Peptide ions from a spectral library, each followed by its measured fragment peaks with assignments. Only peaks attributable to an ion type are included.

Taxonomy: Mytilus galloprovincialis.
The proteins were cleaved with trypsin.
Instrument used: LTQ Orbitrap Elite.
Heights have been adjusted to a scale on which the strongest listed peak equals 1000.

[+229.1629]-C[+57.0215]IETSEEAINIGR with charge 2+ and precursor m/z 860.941
Mz=102.055 | y=174 | ion=immonium E
Mz=158.092 | y=138 | ion=y_1-NH3
Mz=175.119 | y=117 | ion=y_1
Mz=230.171 | y=621 | ion=cleaved tag
Mz=232.141 | y=158 | ion=y_2
Mz=362.207 | y=373 | ion=a_1
Mz=390.201 | y=348 | ion=b_1
Mz=442.242 | y=122 | ion=y_4-NH3
Mz=459.269 | y=226 | ion=y_4
Mz=475.290 | y=114 | ion=a_2
Mz=503.286 | y=156 | ion=b_2
Mz=604.336 | y=149 | ion=a_3
Mz=632.328 | y=279 | ion=b_3
Mz=643.388 | y=488 | ion=y_6
Mz=733.376 | y=287 | ion=b_4
Mz=820.405 | y=270 | ion=b_5
Mz=901.486 | y=192 | ion=y_8
Mz=949.448 | y=483 | ion=b_6
Mz=1078.487 | y=872 | ion=b_7
Mz=1089.548 | y=1000 | ion=y_10
Mz=1121.536 | y=250 | ion=a_8
Mz=1149.534 | y=736 | ion=b_8
Mz=1218.606 | y=738 | ion=y_11
Mz=1331.676 | y=513 | ion=y_12
Assignment confidence: 99%

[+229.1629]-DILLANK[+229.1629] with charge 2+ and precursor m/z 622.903
Mz=230.170 | y=963 | ion=cleaved tag
Mz=345.197 | y=1000 | ion=b_1
Mz=376.274 | y=287 | ion=y_1
Mz=430.286 | y=455 | ion=a_2
Mz=458.280 | y=471 | ion=b_2
Mz=490.318 | y=347 | ion=y_2
Mz=543.368 | y=197 | ion=a_3
Mz=561.355 | y=499 | ion=y_3
Mz=571.364 | y=707 | ion=b_3
Mz=656.455 | y=100 | ion=a_4
Mz=674.440 | y=699 | ion=y_4
Mz=684.449 | y=613 | ion=b_4
Mz=727.487 | y=81 | ion=a_5
Mz=755.483 | y=313 | ion=b_5
Mz=787.523 | y=328 | ion=y_5
Mz=900.610 | y=387 | ion=y_6
Assignment confidence: 99%

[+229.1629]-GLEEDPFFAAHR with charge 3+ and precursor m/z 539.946
Mz=102.055 | y=97 | ion=immonium E
Mz=110.071 | y=103 | ion=immonium H
Mz=120.080 | y=227 | ion=immonium F
Mz=158.092 | y=20 | ion=y_1-NH3
Mz=175.119 | y=131 | ion=y_1
Mz=209.103 | y=34 | ion=int. AH
Mz=217.133 | y=80 | ion=int. PF-CO
Mz=230.170 | y=92 | ion=cleaved tag
Mz=245.128 | y=31 | ion=int. PF
Mz=280.140 | y=23 | ion=int. AAH
Mz=287.191 | y=45 | ion=b_1
Mz=295.151 | y=89 | ion=y_2-NH3
Mz=312.177 | y=48 | ion=y_2
Mz=366.187 | y=40 | ion=y_3-NH3
Mz=372.280 | y=59 | ion=a_2
Mz=383.214 | y=41 | ion=y_3
Mz=400.275 | y=177 | ion=b_2
Mz=437.224 | y=24 | ion=y_4-NH3
Mz=454.251 | y=242 | ion=y_4
Mz=463.234 | y=14 | ion=int. PFFA
Mz=501.322 | y=47 | ion=a_3
Mz=529.317 | y=314 | ion=b_3
Mz=584.293 | y=60 | ion=y_5-NH3
Mz=601.319 | y=460 | ion=y_5
Mz=630.367 | y=77 | ion=a_4
Mz=658.361 | y=170 | ion=b_4
Mz=731.359 | y=26 | ion=y_6-NH3
Mz=748.388 | y=250 | ion=y_6
Mz=755.373 | y=40 | ion=b_5-H2O
Mz=773.387 | y=1000 | ion=b_5
Mz=828.413 | y=17 | ion=y_7-NH3
Mz=845.438 | y=124 | ion=y_7
Mz=870.435 | y=29 | ion=b_6
Assignment confidence: 99%